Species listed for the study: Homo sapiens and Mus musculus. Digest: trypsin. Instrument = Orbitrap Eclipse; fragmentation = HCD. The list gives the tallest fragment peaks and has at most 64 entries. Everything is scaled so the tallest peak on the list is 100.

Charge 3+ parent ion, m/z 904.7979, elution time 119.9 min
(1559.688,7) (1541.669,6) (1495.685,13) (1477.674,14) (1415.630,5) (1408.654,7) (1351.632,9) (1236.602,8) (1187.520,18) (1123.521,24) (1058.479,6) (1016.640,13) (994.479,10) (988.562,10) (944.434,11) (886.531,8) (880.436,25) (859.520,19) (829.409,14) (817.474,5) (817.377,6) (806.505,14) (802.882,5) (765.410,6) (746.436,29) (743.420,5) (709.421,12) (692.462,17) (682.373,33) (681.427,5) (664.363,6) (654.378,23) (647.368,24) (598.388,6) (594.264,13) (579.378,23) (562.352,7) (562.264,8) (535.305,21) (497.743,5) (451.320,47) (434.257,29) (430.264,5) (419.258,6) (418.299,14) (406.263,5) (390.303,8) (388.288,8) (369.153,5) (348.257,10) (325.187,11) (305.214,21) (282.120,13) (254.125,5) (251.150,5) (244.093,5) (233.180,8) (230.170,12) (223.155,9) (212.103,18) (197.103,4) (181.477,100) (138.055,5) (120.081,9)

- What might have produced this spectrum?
  - [TMTpro]-ETFM[Oxidation]DNEIDGSHLPNLQK[TMTpro] - 0.99

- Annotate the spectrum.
  451.320 -> y1, 579.378 -> y2, 692.462 -> y3, 806.505 -> y4, 1016.640 -> y6, 434.257 -> b1, 535.305 -> b2, 682.373 -> b3, 829.409 -> b4, 944.434 -> b5, 1058.479 -> b6, 1187.520 -> b7, 1415.630 -> b9, 1559.688 -> b11, 562.352 -> y2-NH3, 886.531 -> y5-NH3, 664.363 -> b3-H2O, 765.410 -> b4-CH4SO, 880.436 -> b5-CH4SO, 994.479 -> b6-CH4SO, 1123.521 -> b7-CH4SO, 1236.602 -> b8-CH4SO, 1351.632 -> b9-CH4SO, 1408.654 -> b10-CH4SO, 1495.685 -> b11-CH4SO, 1541.669 -> b11-H2O, 406.263 -> a1, 654.378 -> a3, 282.120 -> int. GSH, 325.187 -> int. LPN, 120.081 -> F immonium, 305.214 -> cleaved tag

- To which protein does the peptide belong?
  SH3 and multiple ankyrin repeat domains protein 2 (Shank2, Q80Z38, Mus musculus), residues 1432 to 1449.

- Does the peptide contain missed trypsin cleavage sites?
  It has none.

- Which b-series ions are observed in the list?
  b1, b2, b3, b4, b5, b6, b7, b9 and b11.

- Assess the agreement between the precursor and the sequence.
  Calculation gives m/z 904.7980, hence an error of -0.1 ppm.